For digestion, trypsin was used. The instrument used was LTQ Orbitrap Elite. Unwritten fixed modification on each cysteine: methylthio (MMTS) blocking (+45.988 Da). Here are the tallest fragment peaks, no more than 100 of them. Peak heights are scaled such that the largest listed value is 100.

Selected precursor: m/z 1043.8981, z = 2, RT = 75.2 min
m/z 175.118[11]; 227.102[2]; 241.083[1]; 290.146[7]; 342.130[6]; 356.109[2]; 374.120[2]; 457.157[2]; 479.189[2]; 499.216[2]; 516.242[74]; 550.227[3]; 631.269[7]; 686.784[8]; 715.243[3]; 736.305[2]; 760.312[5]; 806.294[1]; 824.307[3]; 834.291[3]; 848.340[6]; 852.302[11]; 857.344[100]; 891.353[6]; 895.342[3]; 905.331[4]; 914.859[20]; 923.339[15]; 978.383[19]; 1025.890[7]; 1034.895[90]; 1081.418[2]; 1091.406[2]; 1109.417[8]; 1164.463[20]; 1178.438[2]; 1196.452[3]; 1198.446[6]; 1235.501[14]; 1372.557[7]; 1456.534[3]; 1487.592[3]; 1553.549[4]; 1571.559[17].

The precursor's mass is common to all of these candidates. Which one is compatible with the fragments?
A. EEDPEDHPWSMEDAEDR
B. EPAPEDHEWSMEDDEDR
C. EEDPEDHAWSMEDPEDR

Selected: C, EEDPEDHAWSMEDPEDR. Matched ions (b and y): 11 for A, 4 for B and 22 for C.

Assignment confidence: 0.99
Annotated peaks: y1 175.118, internal PE 227.102, b2-H2O 241.083, y2 290.146, internal EDP 342.130, b3-H2O 356.109, b3 374.120, internal DPED 457.157, internal PEDH 479.189, y4-NH3 499.216, y4 516.242, internal PEDHA 550.227, y5 631.269, y11++ 686.784, b6 715.243, internal PEDHAW 736.305, y6 760.312, a7 824.307, b7-H2O 834.291, y14-H2O++ 848.340, b7 852.302, y14++ 857.344, y7 891.353, a8 895.342, b8-H2O 905.331, y15++ 914.859, b8 923.339, y8 978.383, p-H2O++ 1034.895, a9 1081.418, b9-H2O 1091.406, b9 1109.417, y9 1164.463, b10-H2O 1178.438, b10 1196.452, y10 1235.501, y11 1372.557, b12 1456.534, y12 1487.592, b13-H2O 1553.549, b13 1571.559